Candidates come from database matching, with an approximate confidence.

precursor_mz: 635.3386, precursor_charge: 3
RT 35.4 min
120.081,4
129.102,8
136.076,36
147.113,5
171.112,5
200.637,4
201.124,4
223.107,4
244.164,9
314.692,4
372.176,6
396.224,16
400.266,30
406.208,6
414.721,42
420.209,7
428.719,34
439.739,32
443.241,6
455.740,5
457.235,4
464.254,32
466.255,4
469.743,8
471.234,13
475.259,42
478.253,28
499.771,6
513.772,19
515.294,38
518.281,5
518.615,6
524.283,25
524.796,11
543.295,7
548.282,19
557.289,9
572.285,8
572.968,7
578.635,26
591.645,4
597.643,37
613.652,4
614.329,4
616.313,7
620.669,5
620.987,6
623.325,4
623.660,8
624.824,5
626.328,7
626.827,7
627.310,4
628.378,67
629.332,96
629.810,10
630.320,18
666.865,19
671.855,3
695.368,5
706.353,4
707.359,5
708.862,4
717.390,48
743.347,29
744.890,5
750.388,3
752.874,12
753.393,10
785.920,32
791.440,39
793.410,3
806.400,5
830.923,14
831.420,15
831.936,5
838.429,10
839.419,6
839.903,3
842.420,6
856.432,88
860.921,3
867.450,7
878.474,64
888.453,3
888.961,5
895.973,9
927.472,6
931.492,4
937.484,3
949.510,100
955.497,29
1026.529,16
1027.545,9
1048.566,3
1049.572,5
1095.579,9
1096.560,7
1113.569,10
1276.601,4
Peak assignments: 129.102 [y1-H2O]; 136.076 [immonium Y]; 147.113 [y1]; 171.112 [b2]; 200.637 [y3²⁺]; 244.164 [y2]; 314.692 [y5²⁺]; 372.176 [b7²⁺]; 396.224 [y6²⁺]; 400.266 [y3]; 420.209 [b8-NH3²⁺]; 428.719 [b8²⁺]; 439.739 [y7²⁺]; 443.241 [a4]; 466.255 [y8-H2O²⁺]; 469.743 [b9-NH3²⁺]; 471.234 [b4]; 475.259 [y8²⁺]; 478.253 [b9²⁺]; 513.772 [b10²⁺]; 515.294 [y4]; 524.283 [y14³⁺]; 524.796 [y9²⁺]; 548.282 [b11-H2O²⁺]; 557.289 [b11²⁺]; 572.285 [b5]; 578.635 [y15³⁺]; 597.643 [y16³⁺]; 628.378 [y5]; 629.332 [parent-H2O³⁺]; 629.810 [b12-H2O²⁺]; 666.865 [y12²⁺]; 695.368 [b13²⁺]; 717.390 [y13²⁺]; 743.347 [b7]; 752.874 [b14²⁺]; 785.920 [y14²⁺]; 791.440 [y6]; 830.923 [b15²⁺]; 831.420 [b15²⁺+i]; 856.432 [b8]; 867.450 [y15²⁺]; 878.474 [y7]; 931.492 [y8-H2O]; 937.484 [b9-H2O]; 949.510 [y8]; 955.497 [b9]; 1026.529 [b10]; 1113.569 [b11]
Plausible peptides:
1. LGYHTGNLVASYLDRPK | 0.99
Mods: none | Explained intensity: 77% | Bond coverage: 15 of 16 | Observed mass: 1902.994 Da | Stretches of unproven order: G6-N7

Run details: The sample: run type: standard. Fragmented using HCD. The sample consists of synthetic peptides.